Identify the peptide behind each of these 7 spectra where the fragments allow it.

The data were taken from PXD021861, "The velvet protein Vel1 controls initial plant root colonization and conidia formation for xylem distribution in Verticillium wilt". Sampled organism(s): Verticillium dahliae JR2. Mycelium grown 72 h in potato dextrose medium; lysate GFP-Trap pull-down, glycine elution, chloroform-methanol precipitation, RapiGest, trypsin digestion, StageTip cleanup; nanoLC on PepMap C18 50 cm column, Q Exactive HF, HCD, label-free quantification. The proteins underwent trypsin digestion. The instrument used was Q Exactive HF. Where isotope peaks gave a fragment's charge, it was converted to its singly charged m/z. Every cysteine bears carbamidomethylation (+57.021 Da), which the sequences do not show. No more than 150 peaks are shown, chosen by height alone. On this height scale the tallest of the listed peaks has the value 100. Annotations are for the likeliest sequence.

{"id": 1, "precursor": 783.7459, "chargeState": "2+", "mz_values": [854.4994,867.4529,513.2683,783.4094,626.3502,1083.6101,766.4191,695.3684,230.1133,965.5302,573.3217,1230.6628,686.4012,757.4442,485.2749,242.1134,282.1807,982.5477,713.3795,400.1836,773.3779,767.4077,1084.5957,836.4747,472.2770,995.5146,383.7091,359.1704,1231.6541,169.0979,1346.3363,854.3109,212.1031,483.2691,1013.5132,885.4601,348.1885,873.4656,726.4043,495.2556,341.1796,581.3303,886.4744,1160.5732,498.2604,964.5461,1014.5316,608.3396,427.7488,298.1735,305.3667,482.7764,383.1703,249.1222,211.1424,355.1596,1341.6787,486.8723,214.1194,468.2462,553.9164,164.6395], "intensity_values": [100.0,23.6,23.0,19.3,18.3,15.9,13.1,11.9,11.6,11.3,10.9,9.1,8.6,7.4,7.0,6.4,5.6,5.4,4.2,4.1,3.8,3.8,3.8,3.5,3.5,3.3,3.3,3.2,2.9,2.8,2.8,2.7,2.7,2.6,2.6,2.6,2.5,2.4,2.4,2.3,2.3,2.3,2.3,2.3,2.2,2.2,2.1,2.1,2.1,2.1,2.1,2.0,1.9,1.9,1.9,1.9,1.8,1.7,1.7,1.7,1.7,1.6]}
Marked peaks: no assignments
Proposed sequence: not identified

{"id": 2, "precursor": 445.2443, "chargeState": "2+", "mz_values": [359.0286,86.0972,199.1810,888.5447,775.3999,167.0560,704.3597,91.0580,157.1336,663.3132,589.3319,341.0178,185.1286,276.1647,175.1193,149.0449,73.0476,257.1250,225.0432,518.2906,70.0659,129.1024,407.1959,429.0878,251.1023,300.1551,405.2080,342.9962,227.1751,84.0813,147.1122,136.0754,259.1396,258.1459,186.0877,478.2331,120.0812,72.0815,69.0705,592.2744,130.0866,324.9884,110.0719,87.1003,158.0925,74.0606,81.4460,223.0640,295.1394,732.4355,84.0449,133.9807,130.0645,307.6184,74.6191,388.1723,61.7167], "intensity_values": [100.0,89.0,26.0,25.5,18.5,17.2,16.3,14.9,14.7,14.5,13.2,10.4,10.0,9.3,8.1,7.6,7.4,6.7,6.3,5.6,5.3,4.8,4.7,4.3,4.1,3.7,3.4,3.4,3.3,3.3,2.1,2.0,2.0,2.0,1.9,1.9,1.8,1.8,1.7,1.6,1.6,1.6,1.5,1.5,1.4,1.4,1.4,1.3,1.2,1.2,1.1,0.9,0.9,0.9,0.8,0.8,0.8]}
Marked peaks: 175.12 y1, 276.16 y2, 405.21 y3, 518.29 y4, 589.33 y5, 704.36 y6, 775.40 y7, 185.13 b2, 300.16 b3, 158.09 y1-NH3, 259.14 y2-NH3, 157.13 a2, 74.06 imm. T, 84.04 imm. E-H2O, 86.10 imm. L/I, 87.10 imm. L/I iso1
Proposed sequence: IADALETR isolated at M+1
Match confidence: highly likely
Also possible: n/a
Calculated monoisotopic mass: 887.4712 Da

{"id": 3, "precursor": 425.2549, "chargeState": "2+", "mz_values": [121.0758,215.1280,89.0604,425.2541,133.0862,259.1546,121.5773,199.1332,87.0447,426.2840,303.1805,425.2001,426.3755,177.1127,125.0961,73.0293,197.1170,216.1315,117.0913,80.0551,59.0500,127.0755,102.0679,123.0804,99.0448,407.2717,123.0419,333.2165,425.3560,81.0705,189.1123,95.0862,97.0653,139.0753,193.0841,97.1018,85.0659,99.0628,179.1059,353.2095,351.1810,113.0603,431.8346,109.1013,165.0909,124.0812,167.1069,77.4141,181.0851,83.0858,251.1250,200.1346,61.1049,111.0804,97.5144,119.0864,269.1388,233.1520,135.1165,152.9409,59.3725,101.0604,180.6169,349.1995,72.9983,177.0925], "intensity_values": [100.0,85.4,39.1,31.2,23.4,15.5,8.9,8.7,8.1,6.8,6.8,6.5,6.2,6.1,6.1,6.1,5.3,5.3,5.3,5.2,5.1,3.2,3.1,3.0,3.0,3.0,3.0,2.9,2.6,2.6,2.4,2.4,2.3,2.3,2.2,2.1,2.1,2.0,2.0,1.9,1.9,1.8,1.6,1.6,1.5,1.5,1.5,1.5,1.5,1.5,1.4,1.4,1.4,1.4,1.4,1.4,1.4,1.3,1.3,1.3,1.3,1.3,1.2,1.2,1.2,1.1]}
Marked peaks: no assignments
Proposed sequence: unassigned

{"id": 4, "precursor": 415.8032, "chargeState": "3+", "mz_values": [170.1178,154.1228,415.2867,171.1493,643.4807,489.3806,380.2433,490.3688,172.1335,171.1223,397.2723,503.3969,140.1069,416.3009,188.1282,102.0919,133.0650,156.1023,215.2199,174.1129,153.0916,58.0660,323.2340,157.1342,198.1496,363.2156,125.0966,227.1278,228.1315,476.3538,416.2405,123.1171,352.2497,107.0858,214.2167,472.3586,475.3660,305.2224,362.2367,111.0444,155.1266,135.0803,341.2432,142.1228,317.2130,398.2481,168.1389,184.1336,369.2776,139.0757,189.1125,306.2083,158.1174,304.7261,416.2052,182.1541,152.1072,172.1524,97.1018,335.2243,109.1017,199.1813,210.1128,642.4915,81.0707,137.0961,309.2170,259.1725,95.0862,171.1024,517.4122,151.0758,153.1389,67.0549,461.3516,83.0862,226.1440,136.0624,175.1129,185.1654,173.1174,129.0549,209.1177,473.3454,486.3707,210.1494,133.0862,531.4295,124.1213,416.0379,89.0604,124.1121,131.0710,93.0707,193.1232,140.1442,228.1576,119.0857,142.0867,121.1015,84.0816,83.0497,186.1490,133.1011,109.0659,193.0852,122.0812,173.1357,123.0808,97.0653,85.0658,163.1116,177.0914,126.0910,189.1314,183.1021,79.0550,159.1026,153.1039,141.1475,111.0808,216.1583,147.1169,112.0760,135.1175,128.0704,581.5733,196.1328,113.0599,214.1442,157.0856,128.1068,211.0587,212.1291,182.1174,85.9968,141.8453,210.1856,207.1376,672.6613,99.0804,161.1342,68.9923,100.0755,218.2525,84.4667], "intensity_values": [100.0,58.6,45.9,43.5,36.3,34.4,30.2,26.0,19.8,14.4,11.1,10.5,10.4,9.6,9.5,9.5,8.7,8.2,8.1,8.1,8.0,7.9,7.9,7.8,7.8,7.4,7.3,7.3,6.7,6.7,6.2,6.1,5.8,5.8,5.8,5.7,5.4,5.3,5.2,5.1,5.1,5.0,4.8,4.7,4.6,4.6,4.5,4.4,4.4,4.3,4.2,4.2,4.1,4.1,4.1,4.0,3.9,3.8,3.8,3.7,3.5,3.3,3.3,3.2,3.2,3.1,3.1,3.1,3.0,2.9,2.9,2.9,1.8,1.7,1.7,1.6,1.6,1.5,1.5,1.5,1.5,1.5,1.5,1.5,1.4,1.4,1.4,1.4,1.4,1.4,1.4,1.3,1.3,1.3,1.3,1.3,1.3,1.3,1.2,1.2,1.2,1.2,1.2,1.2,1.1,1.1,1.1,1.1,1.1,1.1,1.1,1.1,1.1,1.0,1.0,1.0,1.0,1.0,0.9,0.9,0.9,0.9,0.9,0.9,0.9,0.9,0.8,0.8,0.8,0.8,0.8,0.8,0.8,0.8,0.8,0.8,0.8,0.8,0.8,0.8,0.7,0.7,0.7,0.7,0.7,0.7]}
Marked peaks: no assignments
Proposed sequence: not identified

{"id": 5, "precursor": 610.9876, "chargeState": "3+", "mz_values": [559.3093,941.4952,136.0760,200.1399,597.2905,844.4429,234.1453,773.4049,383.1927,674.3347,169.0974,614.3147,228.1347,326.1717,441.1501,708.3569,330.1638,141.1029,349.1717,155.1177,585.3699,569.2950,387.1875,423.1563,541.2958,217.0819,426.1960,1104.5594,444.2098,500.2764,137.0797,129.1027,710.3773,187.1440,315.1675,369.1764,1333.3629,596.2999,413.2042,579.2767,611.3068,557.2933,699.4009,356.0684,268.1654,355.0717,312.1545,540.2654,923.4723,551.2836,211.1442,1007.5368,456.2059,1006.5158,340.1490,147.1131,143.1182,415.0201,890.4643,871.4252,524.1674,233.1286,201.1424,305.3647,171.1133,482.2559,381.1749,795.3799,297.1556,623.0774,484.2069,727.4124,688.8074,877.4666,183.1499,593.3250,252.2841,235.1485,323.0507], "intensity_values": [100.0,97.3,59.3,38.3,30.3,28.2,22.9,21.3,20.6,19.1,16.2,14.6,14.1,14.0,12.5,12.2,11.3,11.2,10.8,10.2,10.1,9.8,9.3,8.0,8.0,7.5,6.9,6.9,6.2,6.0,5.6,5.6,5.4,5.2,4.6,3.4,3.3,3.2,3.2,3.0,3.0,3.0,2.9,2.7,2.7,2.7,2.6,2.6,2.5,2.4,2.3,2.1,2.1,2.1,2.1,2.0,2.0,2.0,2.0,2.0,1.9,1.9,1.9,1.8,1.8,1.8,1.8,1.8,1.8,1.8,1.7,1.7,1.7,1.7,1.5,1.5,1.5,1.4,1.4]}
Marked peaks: 147.11 y1, 708.36 y5, 383.19 y6++, 369.18 b3, 597.29 b5, 710.38 b6, 129.10 y1-H2O, 1104.56 y9-NH3, 579.28 b5-H2O, 569.30 a5
Proposed sequence: [-17.0265]-QEKEVLRSLGNNFWK
Match confidence: about even
Also possible: n/a

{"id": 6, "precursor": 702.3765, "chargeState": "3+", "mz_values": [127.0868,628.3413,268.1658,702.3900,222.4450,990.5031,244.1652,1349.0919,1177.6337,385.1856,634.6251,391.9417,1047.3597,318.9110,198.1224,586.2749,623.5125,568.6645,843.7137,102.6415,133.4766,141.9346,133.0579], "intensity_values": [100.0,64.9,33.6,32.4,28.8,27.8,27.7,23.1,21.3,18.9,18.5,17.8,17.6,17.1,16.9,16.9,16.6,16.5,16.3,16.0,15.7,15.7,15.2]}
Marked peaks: no assignments
Proposed sequence: not identified

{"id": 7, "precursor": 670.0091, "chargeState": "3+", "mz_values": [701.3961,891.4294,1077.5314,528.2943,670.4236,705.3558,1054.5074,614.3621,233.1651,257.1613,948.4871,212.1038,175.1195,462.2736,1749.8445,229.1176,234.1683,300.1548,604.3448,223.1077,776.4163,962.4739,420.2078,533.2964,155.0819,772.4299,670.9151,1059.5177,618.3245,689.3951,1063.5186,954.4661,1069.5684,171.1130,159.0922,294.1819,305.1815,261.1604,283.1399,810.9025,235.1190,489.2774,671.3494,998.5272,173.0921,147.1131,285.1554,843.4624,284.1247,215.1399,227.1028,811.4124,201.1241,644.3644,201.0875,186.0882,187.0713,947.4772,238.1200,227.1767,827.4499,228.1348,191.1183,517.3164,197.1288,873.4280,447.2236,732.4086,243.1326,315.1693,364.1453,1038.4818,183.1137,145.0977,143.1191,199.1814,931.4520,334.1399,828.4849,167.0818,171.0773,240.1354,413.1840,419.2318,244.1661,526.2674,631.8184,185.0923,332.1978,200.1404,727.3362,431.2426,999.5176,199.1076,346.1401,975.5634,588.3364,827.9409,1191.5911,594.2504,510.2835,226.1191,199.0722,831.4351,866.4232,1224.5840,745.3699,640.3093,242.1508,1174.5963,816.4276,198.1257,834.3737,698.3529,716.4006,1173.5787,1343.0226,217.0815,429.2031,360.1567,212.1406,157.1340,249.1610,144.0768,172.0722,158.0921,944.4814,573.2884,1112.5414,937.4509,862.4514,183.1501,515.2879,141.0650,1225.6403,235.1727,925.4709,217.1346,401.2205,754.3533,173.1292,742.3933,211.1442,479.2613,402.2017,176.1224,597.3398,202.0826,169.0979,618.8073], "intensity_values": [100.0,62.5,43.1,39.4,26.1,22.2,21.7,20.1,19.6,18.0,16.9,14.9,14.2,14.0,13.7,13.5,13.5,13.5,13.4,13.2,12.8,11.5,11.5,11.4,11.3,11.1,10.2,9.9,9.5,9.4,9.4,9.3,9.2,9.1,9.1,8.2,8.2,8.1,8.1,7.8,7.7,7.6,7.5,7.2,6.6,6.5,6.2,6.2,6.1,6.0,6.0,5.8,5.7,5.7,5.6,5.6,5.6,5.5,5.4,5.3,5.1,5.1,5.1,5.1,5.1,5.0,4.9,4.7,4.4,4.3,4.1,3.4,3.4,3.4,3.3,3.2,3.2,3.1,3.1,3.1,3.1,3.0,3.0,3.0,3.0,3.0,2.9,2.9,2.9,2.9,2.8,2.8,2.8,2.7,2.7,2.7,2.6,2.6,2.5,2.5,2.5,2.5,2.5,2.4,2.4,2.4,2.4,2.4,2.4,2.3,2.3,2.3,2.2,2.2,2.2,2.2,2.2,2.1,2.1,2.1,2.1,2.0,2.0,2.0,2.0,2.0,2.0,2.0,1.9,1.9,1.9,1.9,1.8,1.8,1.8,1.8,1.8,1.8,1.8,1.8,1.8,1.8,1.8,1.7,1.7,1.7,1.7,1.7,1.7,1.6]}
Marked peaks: 175.12 y1, 517.32 y5, 604.34 y6, 701.40 y7, 772.43 y8, 843.46 y9, 479.26 y10++, 171.11 b2, 228.13 b3, 315.17 b4, 727.34 b7, 954.47 b9, 158.09 y1-NH3, 937.45 b9-NH3, 143.12 a2, 200.14 a3, 202.08 int. GGS, 240.14 int. AAP, 283.14 int. PNA, 413.18 int. PEW, 526.27 int. PEWL, 640.31 int. PEWLN, 159.09 imm. W, 176.12 y1 iso1
Proposed sequence: LGGSPEWLNPNAAPSASLAR
Match confidence: highly likely
Also possible: n/a
Calculated monoisotopic mass: 2007.0174 Da
Precursor mass error: -5.9 ppm
Likely also present: IDAFIANAGATADSGVIDGTK [z=3] - 147.11 y1, 229.12 b2, 300.15 b3, 305.18 y3, 420.21 y4, 447.22 b4, 533.30 y5, 776.42 y8, 816.43 b8, 944.48 b10, 1191.59 y13